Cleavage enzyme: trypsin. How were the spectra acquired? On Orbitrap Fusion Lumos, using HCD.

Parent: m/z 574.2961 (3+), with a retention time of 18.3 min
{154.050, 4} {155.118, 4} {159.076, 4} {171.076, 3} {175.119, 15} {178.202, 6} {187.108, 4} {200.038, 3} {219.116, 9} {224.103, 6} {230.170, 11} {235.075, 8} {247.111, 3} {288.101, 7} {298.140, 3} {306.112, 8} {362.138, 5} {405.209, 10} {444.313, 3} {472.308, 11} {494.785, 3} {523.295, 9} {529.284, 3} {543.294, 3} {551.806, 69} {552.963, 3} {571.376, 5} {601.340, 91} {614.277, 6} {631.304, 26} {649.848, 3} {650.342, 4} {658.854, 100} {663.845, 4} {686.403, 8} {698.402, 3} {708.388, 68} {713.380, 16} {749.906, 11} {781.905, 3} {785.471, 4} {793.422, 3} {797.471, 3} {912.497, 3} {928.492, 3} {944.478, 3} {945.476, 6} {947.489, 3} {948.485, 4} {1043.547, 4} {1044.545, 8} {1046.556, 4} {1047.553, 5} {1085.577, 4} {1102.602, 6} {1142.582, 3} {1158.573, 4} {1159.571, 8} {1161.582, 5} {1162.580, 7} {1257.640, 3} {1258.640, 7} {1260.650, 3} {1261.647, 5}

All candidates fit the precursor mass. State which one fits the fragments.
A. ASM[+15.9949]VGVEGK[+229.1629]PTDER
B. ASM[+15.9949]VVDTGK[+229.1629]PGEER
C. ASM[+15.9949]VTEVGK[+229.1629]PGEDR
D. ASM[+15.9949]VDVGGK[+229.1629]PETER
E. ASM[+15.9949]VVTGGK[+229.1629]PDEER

Answer: D
The matched b and y ions number 6 for A, 8 for B, 6 for C, 13 for D and 6 for E.

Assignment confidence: near certain
Annotation:
- y1, 175.119
- y3, 405.209
- y5, 631.304
- y6^2, 494.785
- y7^2, 523.295
- y8, 1102.602
- y8^2, 551.806
- y9^2, 601.340
- y10^2, 658.854
- y11^2, 708.388
- y12^2, 781.905
- b2, 159.076
- b3, 306.112
- y5-17, 614.277
- y8-17, 1085.577
- y8-17^2, 543.294
- y10-18^2, 649.848
- y10-17^2, 650.342
- y12-64^2, 749.906
- b3-18, 288.101
- parent-64^3, 552.963
- int M[+15.9949]V-28, 219.116
- int SM[+15.9949], 235.075
- int M[+15.9949]V, 247.111
- int M[+15.9949]VD, 362.138
- int GGK[+229.1629], 472.308
- int VGGK[+229.1629], 571.376
- intact tag, 230.170